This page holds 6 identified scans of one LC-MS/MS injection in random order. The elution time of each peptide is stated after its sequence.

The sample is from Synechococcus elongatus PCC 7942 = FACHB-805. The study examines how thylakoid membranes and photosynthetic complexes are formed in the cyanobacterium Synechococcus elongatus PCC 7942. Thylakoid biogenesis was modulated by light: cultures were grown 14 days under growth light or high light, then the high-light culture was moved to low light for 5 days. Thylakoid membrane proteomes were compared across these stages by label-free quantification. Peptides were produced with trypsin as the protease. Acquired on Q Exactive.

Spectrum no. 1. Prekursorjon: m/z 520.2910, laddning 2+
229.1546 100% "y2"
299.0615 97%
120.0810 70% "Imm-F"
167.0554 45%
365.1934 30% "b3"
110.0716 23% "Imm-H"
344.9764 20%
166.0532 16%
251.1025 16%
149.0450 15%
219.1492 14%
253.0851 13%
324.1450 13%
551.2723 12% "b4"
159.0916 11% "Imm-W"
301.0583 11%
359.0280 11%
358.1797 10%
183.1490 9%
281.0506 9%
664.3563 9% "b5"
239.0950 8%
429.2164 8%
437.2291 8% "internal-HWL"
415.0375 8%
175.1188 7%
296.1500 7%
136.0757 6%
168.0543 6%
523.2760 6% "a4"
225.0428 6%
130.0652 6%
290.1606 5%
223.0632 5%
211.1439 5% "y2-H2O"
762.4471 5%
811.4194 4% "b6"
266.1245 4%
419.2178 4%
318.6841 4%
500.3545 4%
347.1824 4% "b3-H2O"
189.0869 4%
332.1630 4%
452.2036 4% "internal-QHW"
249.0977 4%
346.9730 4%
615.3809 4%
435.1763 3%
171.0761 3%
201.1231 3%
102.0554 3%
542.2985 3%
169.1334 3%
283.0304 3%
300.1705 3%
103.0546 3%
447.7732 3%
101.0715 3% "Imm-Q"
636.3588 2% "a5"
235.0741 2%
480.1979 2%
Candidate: VQHWLFPI, probability 90%
Retention time: 67.2 min

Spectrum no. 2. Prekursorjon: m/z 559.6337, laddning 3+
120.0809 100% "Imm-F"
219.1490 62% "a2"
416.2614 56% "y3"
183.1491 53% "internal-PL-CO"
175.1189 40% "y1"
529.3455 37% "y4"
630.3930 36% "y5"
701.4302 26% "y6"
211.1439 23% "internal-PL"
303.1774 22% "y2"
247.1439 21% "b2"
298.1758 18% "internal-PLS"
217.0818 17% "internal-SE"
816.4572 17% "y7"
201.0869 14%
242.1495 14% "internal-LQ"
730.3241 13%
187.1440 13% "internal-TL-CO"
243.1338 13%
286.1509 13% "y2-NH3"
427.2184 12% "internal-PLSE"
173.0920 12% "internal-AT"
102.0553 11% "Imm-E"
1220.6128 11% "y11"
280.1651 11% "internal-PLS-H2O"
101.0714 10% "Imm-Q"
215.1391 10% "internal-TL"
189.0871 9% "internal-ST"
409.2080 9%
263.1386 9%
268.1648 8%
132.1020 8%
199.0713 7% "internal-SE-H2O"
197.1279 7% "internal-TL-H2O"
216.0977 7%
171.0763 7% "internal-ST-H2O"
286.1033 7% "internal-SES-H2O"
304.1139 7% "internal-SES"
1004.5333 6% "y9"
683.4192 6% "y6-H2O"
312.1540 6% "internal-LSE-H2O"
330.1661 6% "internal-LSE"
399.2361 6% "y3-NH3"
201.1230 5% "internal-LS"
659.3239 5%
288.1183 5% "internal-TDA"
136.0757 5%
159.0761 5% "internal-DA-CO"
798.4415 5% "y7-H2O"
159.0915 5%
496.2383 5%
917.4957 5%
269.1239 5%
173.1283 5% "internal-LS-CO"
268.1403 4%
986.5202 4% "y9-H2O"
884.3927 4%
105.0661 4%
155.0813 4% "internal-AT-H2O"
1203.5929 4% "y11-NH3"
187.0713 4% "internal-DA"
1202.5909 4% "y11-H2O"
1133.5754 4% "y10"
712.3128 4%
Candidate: VFPLSESTDATLLQR, probability 99%
Retention time: 58.6 min

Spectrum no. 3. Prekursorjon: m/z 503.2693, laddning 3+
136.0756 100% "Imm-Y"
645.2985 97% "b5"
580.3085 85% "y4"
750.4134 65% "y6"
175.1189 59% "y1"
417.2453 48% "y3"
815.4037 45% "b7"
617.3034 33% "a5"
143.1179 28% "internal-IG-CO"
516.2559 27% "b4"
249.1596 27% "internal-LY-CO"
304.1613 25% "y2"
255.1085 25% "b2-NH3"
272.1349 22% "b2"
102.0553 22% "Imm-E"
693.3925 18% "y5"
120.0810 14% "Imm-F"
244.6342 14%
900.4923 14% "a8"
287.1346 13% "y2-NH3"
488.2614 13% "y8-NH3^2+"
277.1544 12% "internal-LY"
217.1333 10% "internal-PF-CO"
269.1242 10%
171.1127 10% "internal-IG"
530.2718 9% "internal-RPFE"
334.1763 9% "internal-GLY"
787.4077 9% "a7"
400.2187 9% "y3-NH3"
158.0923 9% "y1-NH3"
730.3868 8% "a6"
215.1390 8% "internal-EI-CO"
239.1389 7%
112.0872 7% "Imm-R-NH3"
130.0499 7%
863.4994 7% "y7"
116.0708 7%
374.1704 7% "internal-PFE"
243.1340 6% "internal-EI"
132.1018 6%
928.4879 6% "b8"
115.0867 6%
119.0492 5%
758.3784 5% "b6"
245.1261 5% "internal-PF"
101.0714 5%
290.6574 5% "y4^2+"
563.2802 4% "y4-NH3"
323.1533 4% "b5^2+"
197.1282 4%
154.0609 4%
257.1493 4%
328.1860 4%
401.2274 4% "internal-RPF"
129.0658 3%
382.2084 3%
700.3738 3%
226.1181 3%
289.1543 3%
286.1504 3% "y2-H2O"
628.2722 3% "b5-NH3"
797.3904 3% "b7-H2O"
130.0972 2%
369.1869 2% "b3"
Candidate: DRPFEIGLYLER, probability 99%
Retention time: 58.8 min

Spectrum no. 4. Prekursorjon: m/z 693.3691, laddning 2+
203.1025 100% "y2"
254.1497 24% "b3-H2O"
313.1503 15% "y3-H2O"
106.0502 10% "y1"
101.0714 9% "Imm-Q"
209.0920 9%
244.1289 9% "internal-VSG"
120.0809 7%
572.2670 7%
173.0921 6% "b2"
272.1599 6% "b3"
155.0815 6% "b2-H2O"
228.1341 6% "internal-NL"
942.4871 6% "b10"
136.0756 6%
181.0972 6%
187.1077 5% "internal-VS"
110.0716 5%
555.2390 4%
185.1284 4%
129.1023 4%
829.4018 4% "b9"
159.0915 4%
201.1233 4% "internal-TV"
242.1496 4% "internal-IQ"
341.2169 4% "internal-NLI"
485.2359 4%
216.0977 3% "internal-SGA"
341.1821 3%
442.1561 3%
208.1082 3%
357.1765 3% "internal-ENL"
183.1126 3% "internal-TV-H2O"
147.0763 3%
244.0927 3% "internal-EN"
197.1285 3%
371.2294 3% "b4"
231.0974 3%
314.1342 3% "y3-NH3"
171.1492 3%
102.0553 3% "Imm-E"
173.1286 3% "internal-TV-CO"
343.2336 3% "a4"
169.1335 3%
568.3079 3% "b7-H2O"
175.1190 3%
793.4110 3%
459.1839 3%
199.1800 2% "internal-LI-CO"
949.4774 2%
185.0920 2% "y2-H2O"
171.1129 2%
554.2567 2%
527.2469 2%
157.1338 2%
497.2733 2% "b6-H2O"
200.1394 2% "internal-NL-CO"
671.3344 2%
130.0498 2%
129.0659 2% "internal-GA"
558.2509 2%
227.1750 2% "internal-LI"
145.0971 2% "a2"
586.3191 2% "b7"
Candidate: ATVVSGAENLIQPS, probability 99%
Retention time: 54.8 min

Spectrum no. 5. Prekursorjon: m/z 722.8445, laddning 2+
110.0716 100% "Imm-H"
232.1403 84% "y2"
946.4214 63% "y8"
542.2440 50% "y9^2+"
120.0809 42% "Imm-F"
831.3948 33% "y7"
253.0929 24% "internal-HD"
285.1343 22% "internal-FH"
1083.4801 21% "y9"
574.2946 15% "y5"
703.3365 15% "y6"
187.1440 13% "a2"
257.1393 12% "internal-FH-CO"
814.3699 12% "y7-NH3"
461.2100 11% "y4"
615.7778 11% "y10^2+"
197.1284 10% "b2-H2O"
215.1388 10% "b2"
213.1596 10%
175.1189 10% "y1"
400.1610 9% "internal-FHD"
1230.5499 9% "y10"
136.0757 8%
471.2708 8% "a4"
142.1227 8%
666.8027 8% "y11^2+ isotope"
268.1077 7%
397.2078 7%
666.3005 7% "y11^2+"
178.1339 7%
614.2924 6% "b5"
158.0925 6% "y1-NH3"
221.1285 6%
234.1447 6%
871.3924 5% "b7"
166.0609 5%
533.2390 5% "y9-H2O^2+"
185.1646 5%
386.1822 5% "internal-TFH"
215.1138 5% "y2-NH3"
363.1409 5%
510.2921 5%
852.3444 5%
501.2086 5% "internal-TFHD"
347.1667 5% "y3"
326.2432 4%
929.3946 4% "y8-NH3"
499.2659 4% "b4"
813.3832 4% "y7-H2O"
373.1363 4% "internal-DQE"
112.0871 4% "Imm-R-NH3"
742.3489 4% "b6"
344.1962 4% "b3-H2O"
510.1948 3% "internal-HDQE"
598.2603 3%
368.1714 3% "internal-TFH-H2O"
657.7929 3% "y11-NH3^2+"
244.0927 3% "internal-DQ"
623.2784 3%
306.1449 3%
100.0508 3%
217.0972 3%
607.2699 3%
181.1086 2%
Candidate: ITFHDQEINDGR, probability 99%
Retention time: 32.0 min

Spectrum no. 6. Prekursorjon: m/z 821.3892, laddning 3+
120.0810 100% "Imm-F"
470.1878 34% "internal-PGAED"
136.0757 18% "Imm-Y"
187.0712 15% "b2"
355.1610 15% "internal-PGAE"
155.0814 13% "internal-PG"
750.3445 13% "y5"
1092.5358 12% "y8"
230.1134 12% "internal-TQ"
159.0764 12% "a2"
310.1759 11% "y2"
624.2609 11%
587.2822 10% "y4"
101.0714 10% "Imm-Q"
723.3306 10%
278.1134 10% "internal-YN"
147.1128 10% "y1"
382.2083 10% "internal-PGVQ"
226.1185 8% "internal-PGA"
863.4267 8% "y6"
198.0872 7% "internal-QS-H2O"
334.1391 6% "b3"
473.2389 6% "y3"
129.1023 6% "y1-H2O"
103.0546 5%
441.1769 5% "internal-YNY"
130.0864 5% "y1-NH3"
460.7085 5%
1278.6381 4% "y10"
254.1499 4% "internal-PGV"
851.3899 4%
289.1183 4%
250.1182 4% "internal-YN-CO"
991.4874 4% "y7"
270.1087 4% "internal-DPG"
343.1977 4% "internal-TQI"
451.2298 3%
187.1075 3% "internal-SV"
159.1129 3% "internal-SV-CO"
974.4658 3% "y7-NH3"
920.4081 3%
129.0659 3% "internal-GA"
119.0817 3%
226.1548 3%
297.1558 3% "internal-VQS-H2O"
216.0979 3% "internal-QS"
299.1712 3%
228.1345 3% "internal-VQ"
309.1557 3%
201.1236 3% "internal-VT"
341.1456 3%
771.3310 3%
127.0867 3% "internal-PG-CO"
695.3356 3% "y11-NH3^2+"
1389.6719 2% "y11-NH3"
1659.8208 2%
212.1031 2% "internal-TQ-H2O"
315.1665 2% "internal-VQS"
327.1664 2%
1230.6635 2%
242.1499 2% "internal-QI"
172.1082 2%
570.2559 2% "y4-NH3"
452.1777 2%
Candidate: DAFPGAEDPGVQSVTQIYNYYK, probability 99%
Retention time: 68.6 min